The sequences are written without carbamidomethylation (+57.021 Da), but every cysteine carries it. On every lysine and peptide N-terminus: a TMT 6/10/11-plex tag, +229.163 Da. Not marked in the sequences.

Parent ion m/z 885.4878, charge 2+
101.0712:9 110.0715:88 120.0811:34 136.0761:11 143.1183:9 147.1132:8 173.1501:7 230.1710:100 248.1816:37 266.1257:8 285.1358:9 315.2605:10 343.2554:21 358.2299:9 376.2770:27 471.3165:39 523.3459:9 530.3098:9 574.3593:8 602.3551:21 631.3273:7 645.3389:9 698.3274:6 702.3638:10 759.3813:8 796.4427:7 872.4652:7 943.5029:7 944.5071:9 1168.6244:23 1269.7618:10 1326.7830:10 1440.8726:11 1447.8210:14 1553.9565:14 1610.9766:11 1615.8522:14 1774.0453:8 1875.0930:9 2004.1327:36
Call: LQMPFQSGEFK
Match probability: 99%
Alternatives: none found
Modifications: only the fixed ones | Calculated mass: 1768.9588 Da | Precursor mass error: +1.3 ppm | Explained intensity: 44% | Bonds covered: 6 of 10 | Organism: Homo sapiens | Precursor neutral mass: 1768.961 Da
Identified fragments:
101.07  immonium Q
120.08  immonium F
230.17  tag ion
315.26  a_1
343.26  b_1
376.28  y_1
471.32  b_2
523.35  y_2
574.36  a_3
602.36  b_3
796.44  y_5
1168.62  y_8

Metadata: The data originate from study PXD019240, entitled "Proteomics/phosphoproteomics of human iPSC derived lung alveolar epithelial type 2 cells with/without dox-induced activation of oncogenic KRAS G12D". The specimen is from Homo sapiens. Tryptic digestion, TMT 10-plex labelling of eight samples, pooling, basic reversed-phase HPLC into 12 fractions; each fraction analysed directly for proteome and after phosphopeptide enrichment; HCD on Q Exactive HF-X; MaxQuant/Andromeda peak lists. Conditions of this sample: strain: iPSC line with NKX2-1 GFP and SFTPC tdTomato reporters; material: iPSC-derived alveolar epithelial type 2 cells; genotype: doxycycline-inducible KRAS G12D in AAVS1; extract: whole proteome; tmt mix: doxycycline vs vehicle. Peptides were produced with trypsin as the protease. Note that the instrument was Q Exactive HF-X. The peak lists were processed by MaxQuant, which moves fragments of known charge to their 1+ m/z.